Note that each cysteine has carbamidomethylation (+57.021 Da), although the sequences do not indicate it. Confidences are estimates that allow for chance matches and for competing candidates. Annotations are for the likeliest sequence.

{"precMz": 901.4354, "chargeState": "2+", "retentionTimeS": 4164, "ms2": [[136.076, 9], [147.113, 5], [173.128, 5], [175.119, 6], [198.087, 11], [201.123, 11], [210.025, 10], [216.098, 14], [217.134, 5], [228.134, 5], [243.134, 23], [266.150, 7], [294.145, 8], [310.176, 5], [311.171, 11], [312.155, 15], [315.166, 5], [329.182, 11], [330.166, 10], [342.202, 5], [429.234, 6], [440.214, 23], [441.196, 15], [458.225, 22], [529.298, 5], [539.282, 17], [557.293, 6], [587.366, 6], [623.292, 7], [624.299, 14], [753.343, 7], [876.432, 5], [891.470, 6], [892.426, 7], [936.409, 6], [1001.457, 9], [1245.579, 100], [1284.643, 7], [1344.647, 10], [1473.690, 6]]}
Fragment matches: 136.08 Imm-Y, 147.11 y1, 173.13 internal-SL-CO, 198.09 b2-H2O, 201.12 internal-SL, 216.10 b2, 243.13 internal-LE, 310.18 y2, 311.17 b3-H2O, 312.16 b3-NH3, 329.18 b3, 330.17 internal-SLE, 342.20 internal-LEV, 429.23 internal-SLEV, 440.21 b4-H2O, 441.20 b4-NH3, 458.23 b4, 529.30 a5, 539.28 b5-H2O, 557.29 b5, 623.29 y10++, 624.30 y5, 753.34 y6, 892.43 precursor-H2O++, 1001.46 y8, 1245.58 y10, 1344.65 y11, 1473.69 y12
Likeliest peptide: QSLEVPFTFEGQEYK, very high, 99%
Elemental formula: C83H120N18O27; Calculated mass: 1800.8570 Da; Share of listed intensity explained: 83%; Bonds covered: 9 of 14; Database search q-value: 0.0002; Source protein: Aconitate hydratase (PLOB_00025271, A0ABN8MUJ0); Residues: 413-427; Protein's organism: Porites lobata; Observed mass: 1800.856 Da; Stretches of unproven order: Q1-S2, P6-F7, T8-F9, G11-E13

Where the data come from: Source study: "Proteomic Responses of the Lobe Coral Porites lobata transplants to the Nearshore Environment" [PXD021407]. Source organism: Porites lobata. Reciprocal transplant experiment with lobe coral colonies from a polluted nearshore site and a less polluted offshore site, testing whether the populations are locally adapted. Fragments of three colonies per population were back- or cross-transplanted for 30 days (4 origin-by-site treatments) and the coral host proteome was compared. Recorded for this sample: material: coral fragment; extract: host S9 post-mitochondrial protein fraction, tryptic digest. The peptides come from proteins digested with trypsin. Acquired on Q Exactive with HCD.